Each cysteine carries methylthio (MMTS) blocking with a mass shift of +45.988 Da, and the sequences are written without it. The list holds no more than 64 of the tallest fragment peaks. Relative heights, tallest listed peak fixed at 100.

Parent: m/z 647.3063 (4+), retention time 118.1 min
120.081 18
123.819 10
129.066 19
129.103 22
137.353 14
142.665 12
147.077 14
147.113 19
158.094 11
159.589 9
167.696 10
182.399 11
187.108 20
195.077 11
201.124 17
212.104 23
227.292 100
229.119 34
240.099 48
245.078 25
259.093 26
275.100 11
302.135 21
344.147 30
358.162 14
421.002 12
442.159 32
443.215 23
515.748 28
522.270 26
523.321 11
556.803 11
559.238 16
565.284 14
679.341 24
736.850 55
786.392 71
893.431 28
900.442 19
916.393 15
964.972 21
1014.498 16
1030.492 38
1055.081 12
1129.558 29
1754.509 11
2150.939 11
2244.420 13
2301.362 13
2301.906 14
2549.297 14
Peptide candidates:
  EQSDVVEEVVDEVVHAYHGGFNK, 99%
Mods: none | Matched intensity: 65% | Cleavages seen: 12 of 22 | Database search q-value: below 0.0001 | Order not fixed by the main ion series: E1-V5, E12-V13, A16-H18, G19-N22
Fragment matches:
120.081 18 imm F
123.819 10 none
129.066 19 none
129.103 22 y1-H2O+
137.353 14 none
142.665 12 none
147.077 14 none
147.113 19 y1+
158.094 11 none
159.589 9 none
167.696 10 none
182.399 11 none
187.108 20 none
195.077 11 none
201.124 17 int(VE-CO)
212.104 23 none
227.292 100 none
229.119 34 int(VE)
240.099 48 b2-H2O+
245.078 25 int(DE)
259.093 26 int(EE)
275.100 11 none
302.135 21 int(SDV)
344.147 30 int(VDE)
358.162 14 int(VEE)
421.002 12 none
442.159 32 b4-H2O+
443.215 23 int(DVVE)
515.748 28 y9++
522.270 26 y5+
523.321 11 none
556.803 11 none
559.238 16 b5+
565.284 14 y10++
679.341 24 y12++
736.850 55 y13++
786.392 71 y14++
893.431 28 y8+
900.442 19 y16++
916.393 15 b8+
964.972 21 y17++
1014.498 16 y18++
1030.492 38 y9+
1055.081 12 none
1129.558 29 y10+
1754.509 11 none
2150.939 11 none
2244.420 13 none
2301.362 13 none
2301.906 14 none
2549.297 14 none

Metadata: The biological material was derived from Arabidopsis thaliana. Experimental condition: strain: Col-0; material: seedlings, 7-day-old; extract: streptavidin pull-down of biotinylated proteins, on-bead trypsin digest. The protease used was trypsin. Fragment spectra were generated by HCD and measured on Orbitrap Exploris 480.